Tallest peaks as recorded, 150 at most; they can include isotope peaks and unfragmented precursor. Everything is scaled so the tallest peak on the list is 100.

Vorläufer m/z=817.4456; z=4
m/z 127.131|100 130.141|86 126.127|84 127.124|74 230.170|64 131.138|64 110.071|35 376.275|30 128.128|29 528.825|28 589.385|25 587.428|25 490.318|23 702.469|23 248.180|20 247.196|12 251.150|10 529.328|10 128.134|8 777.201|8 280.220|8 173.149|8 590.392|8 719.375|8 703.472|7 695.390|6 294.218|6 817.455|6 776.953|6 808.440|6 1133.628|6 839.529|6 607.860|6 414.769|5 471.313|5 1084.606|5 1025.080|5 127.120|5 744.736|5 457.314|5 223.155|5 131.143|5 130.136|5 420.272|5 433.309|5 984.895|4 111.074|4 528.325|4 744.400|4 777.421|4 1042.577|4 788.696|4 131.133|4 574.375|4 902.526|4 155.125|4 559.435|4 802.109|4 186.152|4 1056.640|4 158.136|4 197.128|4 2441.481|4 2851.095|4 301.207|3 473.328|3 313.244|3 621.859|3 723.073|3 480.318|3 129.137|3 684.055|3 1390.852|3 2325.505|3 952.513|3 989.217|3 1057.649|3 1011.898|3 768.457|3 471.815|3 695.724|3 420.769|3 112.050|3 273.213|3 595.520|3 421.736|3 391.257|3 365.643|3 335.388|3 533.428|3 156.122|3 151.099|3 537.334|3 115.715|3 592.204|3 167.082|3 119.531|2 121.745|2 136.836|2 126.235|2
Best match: [+229.1629]-K[+229.1629]PSGLN[+0.9840]GEAS[+79.9663]K[+229.1629]SQEM[+15.9949]VHLVNK[+229.1629] (90%)
Modifications: a TMT 6/10/11-plex tag on the N-terminus, a TMT 6/10/11-plex tag on K1, deamidation on N6, phosphorylation on S10, a TMT 6/10/11-plex tag on K11, oxidation on M15 and a TMT 6/10/11-plex tag on K21 | Elemental formula: C127[13C]16H241N32[15N]4O45PS | Backbone bonds with an ion: 10 of 20 | Species: Homo sapiens | Observed mass: 3265.753 Da | Order taken from the database: P2-G4, G7-E8, A9-V16
Ion assignments: 110.07 = immonium H, 111.07 = immonium H isotope, 126.13 = reporter, 127.12 = reporter, 127.12 = reporter, 127.13 = reporter, 128.13 = reporter, 128.13 = reporter, 129.14 = reporter, 130.14 = reporter, 130.14 = reporter, 131.13 = reporter, 131.14 = reporter, 131.14 = reporter, 223.16 = HL-CO internal, 230.17 = tag ion, 251.15 = HL internal, 294.22 = b1^2+, 376.28 = y1, 414.77 = b4^2+, 420.27 = y5^2+, 420.77 = y5^2+ isotope, 471.31 = b5^2+, 471.82 = b5^2+ isotope, 490.32 = y2, 528.83 = b6^2+, 529.33 = b6^2+ isotope, 559.44 = a1, 587.43 = b1, 589.39 = y3, 590.39 = y3 isotope, 621.86 = b8^2+, 702.47 = y4, 703.47 = y4 isotope, 839.53 = y5, 1042.58 = b14-H3PO4^2+, 1056.64 = b6, 1057.65 = b6 isotope

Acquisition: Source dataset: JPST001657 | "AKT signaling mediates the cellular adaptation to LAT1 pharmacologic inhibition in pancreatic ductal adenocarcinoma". Source species: Homo sapiens. Protease for the digest: trypsin. Instrument: Q Exactive.